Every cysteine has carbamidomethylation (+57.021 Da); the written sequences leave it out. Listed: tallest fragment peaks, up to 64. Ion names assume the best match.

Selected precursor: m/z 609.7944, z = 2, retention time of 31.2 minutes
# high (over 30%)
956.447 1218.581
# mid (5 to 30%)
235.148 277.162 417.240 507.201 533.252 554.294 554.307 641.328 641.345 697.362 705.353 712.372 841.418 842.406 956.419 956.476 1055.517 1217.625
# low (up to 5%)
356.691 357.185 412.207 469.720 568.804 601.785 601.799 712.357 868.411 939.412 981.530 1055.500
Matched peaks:
- y3 +ELR, 417.240
- y4 +H, 554.307
- y5 +S, 641.345
- y6 +A, 712.372
- y6++, 356.691
- y7 +E, 841.418
- y8 +N(deam), 956.447
- y9 +V, 1055.517
- y7-H2O++, 412.207
- y8-NH3, 939.412
- y8-H2O++, 469.720
- a2, 235.148
- p, 1218.581
Proposed peptide: YVN(deam)EASHELR
Match confidence: very high
Alternatives: none found
Modifications: deamidation on N3; Molecular formula: C52H79N15O19; Calculated mass: 1217.5677 Da; Error: +5.4 ppm; Share of listed intensity explained: 70%; Backbone bonds with an ion: 7 of 9; Observed mass: 1217.574 Da

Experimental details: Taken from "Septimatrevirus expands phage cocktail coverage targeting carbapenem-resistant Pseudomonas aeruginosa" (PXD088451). Proteins extracted in SDT buffer at 95°C, FASP digestion with trypsin, peptides extracted with formic acid/acetonitrile into PEG-preloaded vials; nanoLC (RSLC, 2-column, 108 min) DDA on timsTOF HT. Digest: trypsin. Instrument = timsTOF HT.